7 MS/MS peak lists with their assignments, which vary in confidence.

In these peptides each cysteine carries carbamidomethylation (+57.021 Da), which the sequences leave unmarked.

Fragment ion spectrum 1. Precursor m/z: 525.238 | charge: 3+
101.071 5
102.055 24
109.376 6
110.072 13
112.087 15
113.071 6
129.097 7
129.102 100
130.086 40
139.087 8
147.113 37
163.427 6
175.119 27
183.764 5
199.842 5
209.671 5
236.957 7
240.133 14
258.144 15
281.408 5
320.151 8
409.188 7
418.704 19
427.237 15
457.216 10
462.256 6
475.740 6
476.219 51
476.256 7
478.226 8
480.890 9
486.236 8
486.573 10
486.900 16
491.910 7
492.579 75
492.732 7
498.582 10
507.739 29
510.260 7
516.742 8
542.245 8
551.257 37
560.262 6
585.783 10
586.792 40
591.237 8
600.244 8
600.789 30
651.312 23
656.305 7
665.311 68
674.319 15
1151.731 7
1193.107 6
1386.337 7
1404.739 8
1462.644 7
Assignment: unassigned

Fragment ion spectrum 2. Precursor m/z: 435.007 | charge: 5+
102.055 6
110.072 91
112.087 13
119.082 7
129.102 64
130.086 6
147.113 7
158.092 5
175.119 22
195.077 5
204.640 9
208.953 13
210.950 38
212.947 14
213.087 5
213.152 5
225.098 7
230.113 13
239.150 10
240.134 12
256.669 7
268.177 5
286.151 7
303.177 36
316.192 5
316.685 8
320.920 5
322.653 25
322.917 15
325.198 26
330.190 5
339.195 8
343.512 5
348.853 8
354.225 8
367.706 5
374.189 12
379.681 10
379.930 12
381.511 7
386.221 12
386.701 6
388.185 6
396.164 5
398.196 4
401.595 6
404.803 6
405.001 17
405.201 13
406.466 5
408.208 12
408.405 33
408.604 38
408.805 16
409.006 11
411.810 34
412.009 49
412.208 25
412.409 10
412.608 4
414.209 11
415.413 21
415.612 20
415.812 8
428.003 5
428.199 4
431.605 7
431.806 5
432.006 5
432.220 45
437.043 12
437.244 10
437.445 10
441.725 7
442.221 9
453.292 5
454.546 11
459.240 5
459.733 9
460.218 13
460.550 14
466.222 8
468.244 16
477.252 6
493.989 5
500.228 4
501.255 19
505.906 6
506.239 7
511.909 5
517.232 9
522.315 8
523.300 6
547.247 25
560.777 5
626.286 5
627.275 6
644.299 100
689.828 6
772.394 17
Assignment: KRS[+79.9663]VSHGSNHTQKPDEQR (0.60); else KRSVS[+79.9663]HGSNHTQKPDEQR (0.35)
The peaks do not settle the modification site.
Protein: Protein PRRC2C (PRRC2C, Q9Y520)
Marked peaks, taking the likeliest candidate: immonium E 102.055, immonium H 110.072, immonium R-NH3 112.087, y1-NH3 158.092, y1 175.119, int. PD 213.087, int. SH 225.098, int. TQ 230.113, b2-NH3 268.177, y2-NH3 286.151, y2 303.177, y5²⁺ 322.653, b6-H3PO4²⁺ 339.195, b3-H3PO4 354.225, b7-H3PO4²⁺ 367.706, y6²⁺ 386.701, b6²⁺ 388.185, int. HGSN 396.164, y3-H2O 414.209, precursor-H3PO4⁵⁺ 415.413, precursor-H3PO4⁵⁺ iso1 415.612, precursor-H3PO4⁵⁺ iso2 415.812, precursor-NH3⁵⁺ 431.605, precursor-NH3⁵⁺ iso1 431.806, precursor-NH3⁵⁺ iso2 432.006, y3 432.220, y7-H2O²⁺ 441.725, y7-NH3²⁺ 442.221, b4-H3PO4 453.292, y12³⁺ 466.222, b9-H3PO4²⁺ 468.244, y8²⁺ 501.255, y13³⁺ 511.909, b9²⁺ 517.232, y4 547.247, y9-H2O²⁺ 560.777, y5-H2O 626.286, y5-NH3 627.275, y5 644.299, y12-H2O²⁺ 689.828, y6 772.394

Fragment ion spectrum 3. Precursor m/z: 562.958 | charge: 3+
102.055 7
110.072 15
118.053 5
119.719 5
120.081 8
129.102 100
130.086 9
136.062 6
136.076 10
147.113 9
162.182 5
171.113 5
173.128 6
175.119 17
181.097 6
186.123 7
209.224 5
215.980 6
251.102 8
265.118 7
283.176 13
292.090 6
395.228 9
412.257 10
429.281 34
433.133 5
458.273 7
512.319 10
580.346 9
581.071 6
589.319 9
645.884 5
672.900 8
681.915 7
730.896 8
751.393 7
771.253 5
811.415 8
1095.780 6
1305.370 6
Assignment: unknown

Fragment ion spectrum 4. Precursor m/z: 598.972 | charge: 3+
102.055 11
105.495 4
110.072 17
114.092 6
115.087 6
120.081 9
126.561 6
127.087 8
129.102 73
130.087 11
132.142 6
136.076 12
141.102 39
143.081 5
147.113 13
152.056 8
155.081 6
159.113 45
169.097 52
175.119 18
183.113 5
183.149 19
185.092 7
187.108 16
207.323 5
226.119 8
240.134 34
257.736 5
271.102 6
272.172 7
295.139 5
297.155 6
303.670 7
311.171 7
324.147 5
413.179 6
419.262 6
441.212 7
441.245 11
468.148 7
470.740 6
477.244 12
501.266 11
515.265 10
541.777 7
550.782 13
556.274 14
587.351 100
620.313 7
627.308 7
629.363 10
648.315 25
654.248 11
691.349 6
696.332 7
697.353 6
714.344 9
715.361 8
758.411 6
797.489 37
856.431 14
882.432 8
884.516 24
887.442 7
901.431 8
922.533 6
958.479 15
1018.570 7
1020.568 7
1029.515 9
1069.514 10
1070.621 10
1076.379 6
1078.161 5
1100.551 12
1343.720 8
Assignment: SVSS[+79.9663]NVASVSPIPAGSKK (0.35); else SVS[+79.9663]SNVASVSPIPAGSKK (0.35); else S[+79.9663]VSSNVASVSPIPAGSKK (0.25)
The peaks do not settle the modification site.
Protein: Cytoplasmic dynein 1 light intermediate chain 1 (DYNC1LI1, Q9Y6G9)
Marked peaks, taking the likeliest candidate: y1-H2O 129.102, y1-NH3 130.087, y1 147.113, a2 159.113, b2-H2O 169.097, b2 187.108, int. PAG 226.119, y4 419.262, int. PAGSK 441.245, int. VSS[+79.9663]N 468.148, b6-H3PO4 556.274, y6 587.351, b7-H3PO4 627.308, b6 654.248, b8-H3PO4 714.344, y8 797.489, y9 884.516, y11 1070.621

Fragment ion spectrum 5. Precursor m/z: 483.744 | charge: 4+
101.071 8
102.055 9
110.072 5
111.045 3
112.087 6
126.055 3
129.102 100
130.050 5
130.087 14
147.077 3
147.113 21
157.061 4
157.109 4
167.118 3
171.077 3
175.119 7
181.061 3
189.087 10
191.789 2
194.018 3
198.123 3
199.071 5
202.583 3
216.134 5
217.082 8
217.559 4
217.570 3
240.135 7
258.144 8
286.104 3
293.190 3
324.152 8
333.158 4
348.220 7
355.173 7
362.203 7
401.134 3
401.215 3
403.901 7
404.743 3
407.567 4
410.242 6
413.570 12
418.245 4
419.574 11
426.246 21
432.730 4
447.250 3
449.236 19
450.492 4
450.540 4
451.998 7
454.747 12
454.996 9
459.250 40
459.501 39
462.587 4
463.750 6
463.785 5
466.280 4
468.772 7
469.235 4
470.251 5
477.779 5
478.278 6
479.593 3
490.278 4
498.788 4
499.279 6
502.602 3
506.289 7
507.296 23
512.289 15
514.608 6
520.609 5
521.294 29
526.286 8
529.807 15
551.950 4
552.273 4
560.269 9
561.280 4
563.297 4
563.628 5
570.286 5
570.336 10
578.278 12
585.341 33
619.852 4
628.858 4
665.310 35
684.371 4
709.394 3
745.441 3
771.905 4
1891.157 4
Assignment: RLSS[+79.9663]LRASTSKSESSQK (0.45); else RLS[+79.9663]SLRASTSKSESSQK (0.45); else RLSSLRAS[+79.9663]TSKSESSQK (0.05)
The peaks do not settle the modification site.
Protein: Small ribosomal subunit protein eS6 (RPS6, P62753)
Marked peaks, taking the likeliest candidate: immonium Q 101.071, immonium E 102.055, immonium R-NH3 112.087, y1-H2O 129.102, y1-NH3 130.087, y1 147.113, y2-NH3 258.144, y6-H2O²⁺ 324.152, y6²⁺ 333.158, b6-H3PO4²⁺ 348.220, y3 362.203, b4-H3PO4 426.246, b7²⁺ 432.730, y4 449.236, precursor-H3PO4⁴⁺ 459.250, precursor-H3PO4⁴⁺ iso1 459.501, y13³⁺ 470.251, b9-H3PO4²⁺ 477.779, b9-H3PO4²⁺ iso1 478.278, b10-H3PO4²⁺ 521.294, y5-H2O 560.269, b10-H2O²⁺ 561.280, b10²⁺ 570.286, y5 578.278, b11-H3PO4²⁺ 585.341, b12-H3PO4²⁺ 628.858, y6 665.310

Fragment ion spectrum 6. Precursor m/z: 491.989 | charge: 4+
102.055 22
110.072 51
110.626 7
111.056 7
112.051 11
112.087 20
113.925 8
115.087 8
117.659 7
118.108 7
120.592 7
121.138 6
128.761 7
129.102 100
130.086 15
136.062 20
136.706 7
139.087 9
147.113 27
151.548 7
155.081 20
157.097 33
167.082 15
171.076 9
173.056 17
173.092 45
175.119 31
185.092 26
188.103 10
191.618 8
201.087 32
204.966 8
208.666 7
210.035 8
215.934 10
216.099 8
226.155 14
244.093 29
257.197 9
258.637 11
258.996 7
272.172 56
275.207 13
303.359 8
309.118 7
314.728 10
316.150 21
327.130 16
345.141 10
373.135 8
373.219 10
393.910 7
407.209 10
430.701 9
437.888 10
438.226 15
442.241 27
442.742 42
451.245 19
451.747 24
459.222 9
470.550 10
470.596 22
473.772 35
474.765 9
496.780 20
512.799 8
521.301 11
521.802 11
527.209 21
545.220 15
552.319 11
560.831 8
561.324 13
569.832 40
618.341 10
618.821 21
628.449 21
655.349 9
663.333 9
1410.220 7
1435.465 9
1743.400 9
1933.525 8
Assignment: no confident match

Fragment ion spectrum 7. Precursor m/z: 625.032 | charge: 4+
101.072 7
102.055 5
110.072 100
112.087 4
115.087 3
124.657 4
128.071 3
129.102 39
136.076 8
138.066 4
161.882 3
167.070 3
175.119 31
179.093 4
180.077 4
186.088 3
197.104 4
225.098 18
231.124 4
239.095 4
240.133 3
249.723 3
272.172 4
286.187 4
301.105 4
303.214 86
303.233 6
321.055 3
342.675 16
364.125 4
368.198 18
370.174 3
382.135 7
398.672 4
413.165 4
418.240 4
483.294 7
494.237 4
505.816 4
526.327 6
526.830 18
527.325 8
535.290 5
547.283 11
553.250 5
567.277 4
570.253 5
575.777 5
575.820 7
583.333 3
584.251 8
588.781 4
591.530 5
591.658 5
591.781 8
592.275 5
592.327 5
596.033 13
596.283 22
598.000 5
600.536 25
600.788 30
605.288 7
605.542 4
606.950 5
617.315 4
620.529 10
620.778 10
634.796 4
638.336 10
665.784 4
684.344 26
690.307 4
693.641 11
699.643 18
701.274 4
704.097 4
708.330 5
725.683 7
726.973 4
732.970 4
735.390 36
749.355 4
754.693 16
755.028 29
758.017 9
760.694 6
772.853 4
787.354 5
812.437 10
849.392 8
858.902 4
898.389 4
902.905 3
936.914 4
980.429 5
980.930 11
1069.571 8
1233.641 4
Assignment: HSGSDRSS[+79.9663]FSHYSGLKHEDKR (0.35); else HSGSDRS[+79.9663]SFSHYSGLKHEDKR (0.25); else HSGS[+79.9663]DRSSFSHYSGLKHEDKR (0.20); else HSGSDRSSFS[+79.9663]HYSGLKHEDKR (0.15)
The peaks do not settle the modification site.
Protein: SERPINE1 mRNA-binding protein 1 (SERBP1, Q8NC51)
Marked peaks, taking the likeliest candidate: immonium E 102.055, immonium H 110.072, immonium R-NH3 112.087, immonium Y 136.076, y1 175.119, a2 197.104, b2 225.098, y2-NH3 286.187, y2 303.214, y5²⁺ 342.675, int. HED-H2O 364.125, int. HED 382.135, b8-H3PO4²⁺ 398.672, y3 418.240, y9²⁺ 535.290, y4 547.283, b11-H3PO4²⁺ 584.251, precursor-H3PO4⁴⁺ 600.536, precursor-H3PO4⁴⁺ iso1 600.788, precursor-H2O⁴⁺ 620.529, precursor-NH3⁴⁺ 620.778, b12-H3PO4²⁺ 665.784, y5 684.344, y20³⁺ 787.354, y6 812.437, y9 1069.571

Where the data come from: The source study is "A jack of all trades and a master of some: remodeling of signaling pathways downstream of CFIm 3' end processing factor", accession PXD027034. The biological source of the sample is Homo sapiens. The instrument in this experiment was Q Exactive HF.